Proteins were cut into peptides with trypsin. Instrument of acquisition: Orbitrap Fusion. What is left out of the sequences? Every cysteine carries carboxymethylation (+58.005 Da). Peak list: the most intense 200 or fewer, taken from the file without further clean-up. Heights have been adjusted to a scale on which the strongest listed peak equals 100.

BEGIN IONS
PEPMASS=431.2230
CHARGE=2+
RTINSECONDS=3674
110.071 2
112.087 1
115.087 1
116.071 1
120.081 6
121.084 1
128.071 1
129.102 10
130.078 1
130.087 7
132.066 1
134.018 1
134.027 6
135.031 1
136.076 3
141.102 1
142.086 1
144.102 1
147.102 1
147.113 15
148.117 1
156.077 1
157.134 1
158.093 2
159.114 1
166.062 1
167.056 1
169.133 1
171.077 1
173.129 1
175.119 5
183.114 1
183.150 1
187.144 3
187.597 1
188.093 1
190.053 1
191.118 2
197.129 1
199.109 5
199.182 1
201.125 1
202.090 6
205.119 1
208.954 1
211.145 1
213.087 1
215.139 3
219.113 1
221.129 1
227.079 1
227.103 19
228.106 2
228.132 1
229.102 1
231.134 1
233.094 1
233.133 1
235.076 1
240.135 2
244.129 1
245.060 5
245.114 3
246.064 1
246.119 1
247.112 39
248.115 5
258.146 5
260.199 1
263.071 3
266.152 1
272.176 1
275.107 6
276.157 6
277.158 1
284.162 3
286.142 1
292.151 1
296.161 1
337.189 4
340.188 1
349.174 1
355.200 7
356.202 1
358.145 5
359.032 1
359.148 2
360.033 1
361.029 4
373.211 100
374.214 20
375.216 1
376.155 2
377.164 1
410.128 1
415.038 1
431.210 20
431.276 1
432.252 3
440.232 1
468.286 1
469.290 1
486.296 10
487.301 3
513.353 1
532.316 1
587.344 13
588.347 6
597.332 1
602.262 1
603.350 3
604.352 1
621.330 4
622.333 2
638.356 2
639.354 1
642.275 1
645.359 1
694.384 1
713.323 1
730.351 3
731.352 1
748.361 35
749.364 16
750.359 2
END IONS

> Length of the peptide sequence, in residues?
It contains 7 residues.

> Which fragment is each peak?
| m/z | ion |
|---|---|
| 147.11 | y1 |
| 276.16 | y2 |
| 373.21 | y3 |
| 486.30 | y4 |
| 587.34 | y5 |
| 748.36 | y6 |
| 275.11 | b2 |
| 376.16 | b3 |
| 129.10 | y1-18 |
| 130.09 | y1-17 |
| 258.15 | y2-18 |
| 355.20 | y3-18 |
| 468.29 | y4-18 |
| 730.35 | y6-18 |
| 358.15 | b3-18 |
| 247.11 | a2 |
| 183.15 | int. LP-28 |
| 187.14 | int. TL-28 |
| 197.13 | int. TL-18 |
| 199.11 | int. PE-28 |
| 211.15 | int. LP |
| 215.14 | int. TL |
| 227.10 | int. PE |
| 235.08 | int. CT-28 |
| 245.06 | int. CT-18 |
| 263.07 | int. CT |
| 340.19 | int. LPE |
| 148.12 | y1 M+1 |
| 228.11 | int. PE M+1 |
| 246.06 | int. CT-18 M+1 |
| 248.12 | a2 M+1 |
| 277.16 | y2 M+1 |
| 356.20 | y3-18 M+1 |
| 359.15 | b3-18 M+1 |
| 374.21 | y3 M+1 |
| 375.22 | y3 M+2 |
| 487.30 | y4 M+1 |
| 588.35 | y5 M+1 |
| 731.35 | y6-18 M+1 |
| 749.36 | y6 M+1 |

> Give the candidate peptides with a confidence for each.
1) ICTLPEK 99%